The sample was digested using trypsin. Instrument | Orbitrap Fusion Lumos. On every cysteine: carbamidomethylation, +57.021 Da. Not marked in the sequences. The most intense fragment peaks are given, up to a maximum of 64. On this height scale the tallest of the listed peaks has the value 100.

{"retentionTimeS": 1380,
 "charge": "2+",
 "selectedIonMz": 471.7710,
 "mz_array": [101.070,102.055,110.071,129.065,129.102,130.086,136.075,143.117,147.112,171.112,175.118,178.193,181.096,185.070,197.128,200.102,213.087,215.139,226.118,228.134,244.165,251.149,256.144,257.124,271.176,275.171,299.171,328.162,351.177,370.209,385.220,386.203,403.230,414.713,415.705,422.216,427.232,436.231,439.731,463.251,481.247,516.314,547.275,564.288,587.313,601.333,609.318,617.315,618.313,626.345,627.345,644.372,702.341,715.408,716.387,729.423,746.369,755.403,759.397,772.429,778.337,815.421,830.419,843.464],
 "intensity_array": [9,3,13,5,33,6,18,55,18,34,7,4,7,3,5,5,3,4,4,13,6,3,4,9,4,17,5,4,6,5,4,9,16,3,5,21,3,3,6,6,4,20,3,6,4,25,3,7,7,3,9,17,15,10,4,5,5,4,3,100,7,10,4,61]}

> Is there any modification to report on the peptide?
No.

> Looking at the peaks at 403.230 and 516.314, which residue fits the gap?
Delta = 113.084; match: leucine or isoleucine (L/I) (residue mass 113.084).

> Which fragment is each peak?
147.112 → y1
275.171 → y3
403.230 → y4
516.314 → y5
644.372 → y6
715.408 → y7
772.429 → y8
843.464 → y9
171.112 → b2
228.134 → b3
299.171 → b4
427.232 → b5
129.102 → y1-H2O
130.086 → y1-NH3
385.220 → y4-H2O
386.203 → y4-NH3
627.345 → y6-NH3
755.403 → y8-NH3
143.117 → a2
271.176 → a4
129.065 → internal-AG
200.102 → internal-AQ
257.124 → internal-GAQ
328.162 → internal-AGAQ
370.209 → internal-QIQ
101.070 → immonium Q

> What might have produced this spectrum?
VAGAQIQGAK
Assignment confidence: very strong

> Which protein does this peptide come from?
NAD(P) transhydrogenase, mitochondrial (NNT, Q13423), residues 108 to 117.

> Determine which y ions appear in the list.
y1, y3, y4, y5, y6, y7, y8 and y9.

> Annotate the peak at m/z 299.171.
The signal at m/z 299.171 is annotated b4: the first 4 residues (VAGA), charge 1+.